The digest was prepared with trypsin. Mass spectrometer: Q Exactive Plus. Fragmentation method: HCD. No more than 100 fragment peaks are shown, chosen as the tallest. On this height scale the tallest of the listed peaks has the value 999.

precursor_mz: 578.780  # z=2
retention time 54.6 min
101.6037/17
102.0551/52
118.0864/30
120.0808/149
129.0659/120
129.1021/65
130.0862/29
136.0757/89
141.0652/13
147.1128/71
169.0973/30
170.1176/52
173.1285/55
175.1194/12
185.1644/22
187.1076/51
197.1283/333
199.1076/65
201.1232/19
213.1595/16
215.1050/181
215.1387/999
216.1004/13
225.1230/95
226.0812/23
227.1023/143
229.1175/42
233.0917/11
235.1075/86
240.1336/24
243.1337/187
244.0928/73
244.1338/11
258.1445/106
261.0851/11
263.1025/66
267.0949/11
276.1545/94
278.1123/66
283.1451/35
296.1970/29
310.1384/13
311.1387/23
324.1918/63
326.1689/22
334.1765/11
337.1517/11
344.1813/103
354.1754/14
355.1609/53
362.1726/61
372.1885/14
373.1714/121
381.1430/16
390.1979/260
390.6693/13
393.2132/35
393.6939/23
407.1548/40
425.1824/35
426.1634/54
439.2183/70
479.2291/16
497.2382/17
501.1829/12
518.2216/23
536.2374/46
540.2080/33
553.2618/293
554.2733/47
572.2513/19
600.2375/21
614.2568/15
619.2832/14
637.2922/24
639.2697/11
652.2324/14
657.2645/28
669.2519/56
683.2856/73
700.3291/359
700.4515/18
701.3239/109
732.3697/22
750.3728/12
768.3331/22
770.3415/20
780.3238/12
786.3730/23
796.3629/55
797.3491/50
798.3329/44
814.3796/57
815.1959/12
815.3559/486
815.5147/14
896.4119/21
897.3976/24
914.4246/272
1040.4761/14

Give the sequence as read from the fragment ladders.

A neutral mass of 1155.545 Da follows from the precursor at m/z 578.780 with charge 2+.

y ions, from the C-terminus, starting at water plus a proton (19.018):
y1 147.1128: +128.0950 = K
y2 276.1545: +129.0417 = E
y3 390.1979: +114.0434 = N
y4 553.2618: +163.0639 = Y
y5 700.3291: +147.0673 = F
y6 815.3559: +115.0268 = D
y7 914.4246: +99.0687 = V
Difference between MH+ and the last y ion: 242.13 = a gap that could be E + L/I, or K + N

Result: [242.13]VDFYNEK, incomplete where a mass is shown.

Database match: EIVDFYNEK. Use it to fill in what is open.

242.13 Da is EI, whose residues add up to 242.127.
Calculated mass 1155.545 Da; observed 1155.545 Da.

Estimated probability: 99%
What each peak is:
102.0551: a1
120.0808: Imm-F
129.1021: y1-H2O
130.0862: y1-NH3
136.0757: Imm-Y
147.1128: y1
185.1644: internal IV-CO
213.1595: internal IV
215.1387: a2
225.1230: b2-H2O
226.0812: internal NE-H2O
235.1075: internal DF-CO
243.1337: b2
244.0928: internal NE
258.1445: y2-H2O
263.1025: internal DF
276.1545: y2
278.1123: internal YN
283.1451: internal FY-CO
311.1387: internal FY
324.1918: b3-H2O
362.1726: internal VDF
372.1885: y3-H2O
373.1714: y3-NH3
390.1979: y3
407.1548: internal YNE
425.1824: internal FYN
426.1634: internal DFY
439.2183: b4-H2O
536.2374: y4-NH3
540.2080: internal DFYN
553.2618: y4
700.3291: y5
797.3491: y6-H2O
798.3329: y6-NH3
815.3559: y6
896.4119: y7-H2O
897.3976: y7-NH3
914.4246: y7